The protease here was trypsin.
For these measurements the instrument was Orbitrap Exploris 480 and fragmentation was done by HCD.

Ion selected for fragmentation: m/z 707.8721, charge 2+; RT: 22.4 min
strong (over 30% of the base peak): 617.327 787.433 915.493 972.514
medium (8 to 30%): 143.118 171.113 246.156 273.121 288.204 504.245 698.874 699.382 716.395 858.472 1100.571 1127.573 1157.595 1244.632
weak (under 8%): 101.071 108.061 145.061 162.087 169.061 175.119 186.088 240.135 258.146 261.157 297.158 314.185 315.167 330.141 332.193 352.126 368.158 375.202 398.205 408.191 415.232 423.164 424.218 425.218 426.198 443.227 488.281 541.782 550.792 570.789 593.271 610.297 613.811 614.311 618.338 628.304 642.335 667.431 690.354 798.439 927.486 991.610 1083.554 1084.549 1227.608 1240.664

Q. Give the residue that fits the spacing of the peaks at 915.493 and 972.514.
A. The difference is 57.021, which corresponds to glycine (G), residue mass 57.021.

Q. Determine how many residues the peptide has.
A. Residues: 15.

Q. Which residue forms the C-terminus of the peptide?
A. R, that is, arginine.

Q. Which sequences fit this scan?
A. GLSGQGGAAVLEEAR, probability 99%

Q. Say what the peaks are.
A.
- 972.514: y10
- 617.327: y5
- 787.433: y7
- 915.493: y9
- 716.395: y6
- 143.118: a2
- 858.472: y8
- 504.245: y4
- 171.113: b2
- 1157.595: y12
- 1100.571: y11
- 1244.632: y13
- 273.121: internal SGQ
- 698.874: prec-H2O++
- 246.156: y2
- 175.119: y1
- 541.782: y11-H2O++
- 258.146: b3
- 375.202: y3
- 330.141: internal SGQG
- 297.158: b4-H2O
- 101.071: imm(Q)
- 145.061: internal SG
- 614.311: y13-NH3++
- 443.227: b5
- 1084.549: y11-NH3 isotope
- 415.232: a5
- 186.088: internal GQ
- 613.811: y13-H2O++
- 1083.554: y11-NH3
- 315.167: b4
- 628.304: b8
- 570.789: y12-NH3++
- 610.297: b8-H2O
- 426.198: b5-NH3
- 425.218: b5-H2O
- 550.792: y11++
- 240.135: b3-H2O
- 1227.608: y13-NH3

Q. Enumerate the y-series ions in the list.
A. y1, y2, y3, y4, y5, y6, y7, y8, y9, y10, y11, y12 and y13.

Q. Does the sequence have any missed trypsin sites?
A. There are none.

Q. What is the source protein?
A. Ribosomal protein S1, putative (DVU_1469, Q72C15, Nitratidesulfovibrio vulgaris), residues 98 to 112.